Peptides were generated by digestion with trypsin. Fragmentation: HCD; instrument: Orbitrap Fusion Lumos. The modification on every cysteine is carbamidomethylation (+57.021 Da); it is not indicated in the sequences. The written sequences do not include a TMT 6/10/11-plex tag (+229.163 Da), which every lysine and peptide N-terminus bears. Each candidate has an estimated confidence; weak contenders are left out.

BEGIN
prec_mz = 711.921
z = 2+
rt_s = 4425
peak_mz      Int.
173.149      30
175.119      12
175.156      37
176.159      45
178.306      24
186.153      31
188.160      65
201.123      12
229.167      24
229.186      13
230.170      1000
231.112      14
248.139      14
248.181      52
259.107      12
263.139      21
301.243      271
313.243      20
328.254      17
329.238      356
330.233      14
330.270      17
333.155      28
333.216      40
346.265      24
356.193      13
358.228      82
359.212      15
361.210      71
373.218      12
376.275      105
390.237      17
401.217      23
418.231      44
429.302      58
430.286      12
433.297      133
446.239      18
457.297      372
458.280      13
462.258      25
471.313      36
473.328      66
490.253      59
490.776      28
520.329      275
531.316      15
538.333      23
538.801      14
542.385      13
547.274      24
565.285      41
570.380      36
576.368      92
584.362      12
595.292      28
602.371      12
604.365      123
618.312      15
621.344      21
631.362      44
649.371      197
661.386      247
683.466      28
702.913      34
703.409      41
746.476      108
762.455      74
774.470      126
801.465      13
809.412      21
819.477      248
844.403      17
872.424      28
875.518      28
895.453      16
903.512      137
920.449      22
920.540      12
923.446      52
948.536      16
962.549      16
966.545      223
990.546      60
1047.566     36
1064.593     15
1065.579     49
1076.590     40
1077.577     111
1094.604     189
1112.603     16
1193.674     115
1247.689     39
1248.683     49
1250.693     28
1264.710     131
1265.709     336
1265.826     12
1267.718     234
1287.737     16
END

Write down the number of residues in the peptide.
9 residues.

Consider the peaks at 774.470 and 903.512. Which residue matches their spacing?
Observed difference: 129.042. Matching residue: glutamate (E). Residue mass: 129.043.

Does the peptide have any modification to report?
None to report.

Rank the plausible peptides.
VQFGIESGK
Confidence: almost certain, 99%
Not ruled out: nothing close

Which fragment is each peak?
whole tag at 230.170, b2+ at 457.297, b1+ at 329.238, y3+ at 520.329, a1+ at 301.243, y6+ at 819.477, b4+ at 661.386, y7+ at 966.545, y4+ at 649.371, y8+ at 1094.604, b6+ at 903.512, y2+ at 433.297, b5+ at 774.470, b3+ at 604.365, y8-NH3+ at 1077.577, a5+ at 746.476, y1+ at 376.275, a3+ at 576.368, y5+ at 762.455, b7+ at 990.546, a2+ at 429.302, y4-H2O+ at 631.362, precursor-NH3++ at 703.409, y8-H2O+ at 1076.590, b8+ at 1047.566, precursor-H2O++ at 702.913, a6+ at 875.518, internal QFG at 333.155, internal QFGI at 446.239, y7-H2O+ at 948.536, a7+ at 962.549, y8-H2O++ at 538.801, y6-H2O+ at 801.465, y5-NH3++ at 373.218

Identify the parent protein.
Pyruvate kinase PKLR (Pklr, P53657), residues 533 to 541.

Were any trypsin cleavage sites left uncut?
Missed cleavages: none.

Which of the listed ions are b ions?
b1, b2, b3, b4, b5, b6, b7 and b8.

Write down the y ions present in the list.
y1, y2, y3, y4, y5, y6, y7 and y8.